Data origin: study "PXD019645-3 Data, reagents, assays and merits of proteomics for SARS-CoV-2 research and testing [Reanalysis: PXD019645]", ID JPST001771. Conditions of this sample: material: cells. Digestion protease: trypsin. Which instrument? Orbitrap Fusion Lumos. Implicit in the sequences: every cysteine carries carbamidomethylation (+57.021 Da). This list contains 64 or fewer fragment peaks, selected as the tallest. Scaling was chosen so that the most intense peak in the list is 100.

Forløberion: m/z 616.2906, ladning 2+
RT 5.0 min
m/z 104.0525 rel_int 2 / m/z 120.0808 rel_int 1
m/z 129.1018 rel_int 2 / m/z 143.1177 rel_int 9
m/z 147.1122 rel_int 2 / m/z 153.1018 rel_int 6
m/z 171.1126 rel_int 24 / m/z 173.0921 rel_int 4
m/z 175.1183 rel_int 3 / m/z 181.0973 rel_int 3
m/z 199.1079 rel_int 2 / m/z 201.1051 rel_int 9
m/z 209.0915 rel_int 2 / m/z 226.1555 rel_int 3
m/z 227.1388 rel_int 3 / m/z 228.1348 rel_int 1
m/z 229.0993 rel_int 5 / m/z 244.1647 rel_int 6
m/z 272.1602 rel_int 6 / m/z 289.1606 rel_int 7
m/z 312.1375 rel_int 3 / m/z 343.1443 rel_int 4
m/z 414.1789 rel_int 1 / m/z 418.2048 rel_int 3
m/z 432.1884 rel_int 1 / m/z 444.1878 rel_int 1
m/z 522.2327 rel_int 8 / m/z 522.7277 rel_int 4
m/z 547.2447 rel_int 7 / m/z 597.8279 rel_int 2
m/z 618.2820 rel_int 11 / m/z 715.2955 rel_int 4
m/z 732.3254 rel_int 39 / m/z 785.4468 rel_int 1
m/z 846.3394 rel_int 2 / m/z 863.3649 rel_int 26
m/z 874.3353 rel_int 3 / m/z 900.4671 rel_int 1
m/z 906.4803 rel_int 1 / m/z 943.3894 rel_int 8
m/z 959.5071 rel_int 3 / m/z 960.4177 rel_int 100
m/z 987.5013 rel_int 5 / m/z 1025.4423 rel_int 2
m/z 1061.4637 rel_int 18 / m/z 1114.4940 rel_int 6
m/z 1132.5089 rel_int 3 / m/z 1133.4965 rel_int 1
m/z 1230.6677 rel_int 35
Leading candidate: VATPMNAEENR
Estimated probability: 99%
Modified residues: none; Molecular formula: C49H82N16O19S; Bond coverage: 10 of 10; Observed mass: 1230.567 Da; Order not fixed by the main ion series: none
Identified fragments: 104.0525 -> imm(M); 143.1177 -> a2; 153.1018 -> b2-H2O; 171.1126 -> b2; 173.0921 -> int AT; 175.1183 -> y1; 181.0973 -> int TP-H2O; 199.1079 -> int TP; 201.1051 -> int PM-CO; 229.0993 -> int PM; 244.1647 -> a3; 272.1602 -> b3; 289.1606 -> y2; 343.1443 -> int PMN; 414.1789 -> int PMNA; 418.2048 -> y3; 432.1884 -> y7(2+); 444.1878 -> int TPMN; 522.2327 -> y9-H2O(2+); 522.7277 -> y9-NH3(2+); 547.2447 -> y4; 618.2820 -> y5; 715.2955 -> y6-NH3; 732.3254 -> y6; 846.3394 -> y7-NH3; 863.3649 -> y7; 943.3894 -> y8-NH3; 960.4177 -> y8; 1061.4637 -> y9; 1114.4940 -> y10-H2O; 1132.5089 -> y10